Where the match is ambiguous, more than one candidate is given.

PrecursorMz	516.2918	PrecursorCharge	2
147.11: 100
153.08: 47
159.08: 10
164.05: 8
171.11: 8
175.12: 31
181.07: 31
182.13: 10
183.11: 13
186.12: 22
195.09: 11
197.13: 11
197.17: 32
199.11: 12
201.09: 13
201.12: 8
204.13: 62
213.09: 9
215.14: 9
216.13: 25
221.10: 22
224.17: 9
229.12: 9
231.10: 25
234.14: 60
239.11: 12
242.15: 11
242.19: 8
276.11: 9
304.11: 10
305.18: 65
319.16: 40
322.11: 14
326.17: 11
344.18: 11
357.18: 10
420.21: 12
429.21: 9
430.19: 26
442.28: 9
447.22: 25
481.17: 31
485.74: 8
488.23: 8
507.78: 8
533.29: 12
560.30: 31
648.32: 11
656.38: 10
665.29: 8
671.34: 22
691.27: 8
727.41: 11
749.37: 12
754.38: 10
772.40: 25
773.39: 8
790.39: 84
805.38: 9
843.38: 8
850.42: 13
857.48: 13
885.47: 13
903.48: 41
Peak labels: {"147.11": "y1", "186.12": "y2-H2O", "204.13": "y2", "224.17": "b2-H2O", "242.19": "b2", "319.16": "y3", "326.17": "int LTE-H2O", "344.18": "int LTE", "357.18": "int LQD", "429.21": "y4-H2O", "430.19": "y4-NH3", "447.22": "y4", "507.78": "p-NH3^2", "560.30": "y5", "671.34": "y6-H2O", "790.39": "y7", "885.47": "b8", "903.48": "y8"}
Top hit: KLTELQDGK
Posterior probability: 99%
Mass error: +3.1 ppm; Explained intensity: 42%; Backbone bonds with an ion: 7 of 8; From protein: Glucosidase 2 subunit beta (PRKCSH, F6WTL6); Organism: Equus caballus; Neutral mass: 1030.569 Da; Order not fixed by the main ion series: T3-E4

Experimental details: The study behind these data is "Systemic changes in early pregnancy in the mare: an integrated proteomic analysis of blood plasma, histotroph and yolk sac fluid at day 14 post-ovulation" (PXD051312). The origin of the sample is Equus caballus. Enzyme: trypsin. Ion dissociation was performed by HCD.